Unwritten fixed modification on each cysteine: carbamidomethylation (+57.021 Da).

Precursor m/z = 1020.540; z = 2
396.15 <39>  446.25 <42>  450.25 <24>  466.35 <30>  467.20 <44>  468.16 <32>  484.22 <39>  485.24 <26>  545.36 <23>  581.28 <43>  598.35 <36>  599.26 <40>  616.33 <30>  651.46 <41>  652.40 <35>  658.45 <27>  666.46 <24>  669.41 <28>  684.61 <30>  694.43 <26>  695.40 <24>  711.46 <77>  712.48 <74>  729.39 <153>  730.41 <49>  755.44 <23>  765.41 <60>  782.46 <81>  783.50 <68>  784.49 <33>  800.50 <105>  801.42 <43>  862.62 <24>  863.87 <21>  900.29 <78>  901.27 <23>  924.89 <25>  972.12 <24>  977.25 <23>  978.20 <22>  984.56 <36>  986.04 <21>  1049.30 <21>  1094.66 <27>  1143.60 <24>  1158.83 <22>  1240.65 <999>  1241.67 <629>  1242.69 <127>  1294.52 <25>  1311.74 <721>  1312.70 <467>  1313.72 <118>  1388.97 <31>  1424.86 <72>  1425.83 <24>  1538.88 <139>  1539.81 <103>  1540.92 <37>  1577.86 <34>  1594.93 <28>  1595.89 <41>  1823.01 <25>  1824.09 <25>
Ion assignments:
446.25  y4
484.22  b5-18
545.36  y5
598.35  b6-18
599.26  b6-17
616.33  b6
658.45  y6
711.46  b7-18
729.39  b7
730.41  b7 isotope
782.46  b8-18
800.50  b8
801.42  b8 isotope
1143.60  y10
1240.65  y11
1241.67  y11 isotope
1311.74  y12
1312.70  y12 isotope
1424.86  y13
1425.83  y13 isotope
1538.88  y14
1539.81  y14 isotope
1577.86  b15-17
1594.93  b15
1823.01  b17
1824.09  b17 isotope
Match: SDISVNIAPNENQLVDIAK
Estimated probability: 99%
Bonds covered: 9 of 18 | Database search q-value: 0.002 | Protein's organism: Mesomycoplasma hyopneumoniae | Specificity: one end was not made by the enzyme | Stretches of unproven order: S1-V5, N10-Q13, D16-I17, A18-K19

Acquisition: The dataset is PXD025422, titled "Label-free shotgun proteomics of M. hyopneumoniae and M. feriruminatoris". The study's record names Mesomycoplasma hyopneumoniae 232 and Mycoplasma feriruminatoris. Sample conditions: strain: 232; material: cells; medium: Hayflick medium without glucose with 0.5% sodium pyruvate; time: 48 h growth. Digestion enzyme: trypsin. Which instrument and fragmentation? LTQ Orbitrap Velos and CID. Fragments were measured at unit resolution, so match them within 0.5 m/z.